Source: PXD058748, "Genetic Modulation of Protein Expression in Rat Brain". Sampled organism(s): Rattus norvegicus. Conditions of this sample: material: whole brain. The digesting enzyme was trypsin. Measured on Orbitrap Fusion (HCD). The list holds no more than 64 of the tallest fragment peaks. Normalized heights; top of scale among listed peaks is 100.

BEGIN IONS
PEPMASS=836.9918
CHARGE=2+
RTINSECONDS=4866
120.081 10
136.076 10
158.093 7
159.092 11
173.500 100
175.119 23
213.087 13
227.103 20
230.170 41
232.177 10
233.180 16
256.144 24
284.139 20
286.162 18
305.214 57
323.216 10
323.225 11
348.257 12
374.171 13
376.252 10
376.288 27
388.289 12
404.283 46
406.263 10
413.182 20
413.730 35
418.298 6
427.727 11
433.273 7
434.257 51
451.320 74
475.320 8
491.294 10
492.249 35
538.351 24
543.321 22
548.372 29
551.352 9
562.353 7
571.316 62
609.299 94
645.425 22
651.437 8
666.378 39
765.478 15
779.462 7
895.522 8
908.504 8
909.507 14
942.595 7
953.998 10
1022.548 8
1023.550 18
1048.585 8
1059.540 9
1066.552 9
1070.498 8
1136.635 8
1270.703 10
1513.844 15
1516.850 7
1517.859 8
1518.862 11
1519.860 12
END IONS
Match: [TMTpro]-VFDLENLSK[TMTpro], firm, 99%
Formula: C64[13C]14H127N13[15N]4O22; Monoisotopic mass: 1671.9693 Da; Share of listed intensity explained: 26%; Backbone bonds with an ion: 8 of 8; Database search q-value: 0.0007; Measured neutral mass: 1671.969 Da
Fragment ions: 451.320 (y1), 538.351 (y2), 651.437 (y3), 765.478 (y4), 404.283 (b1), 551.352 (b2), 666.378 (b3), 779.462 (b4), 908.504 (b5), 1022.548 (b6), 376.288 (a1), 120.081 (imm F), 305.214 (intact tag)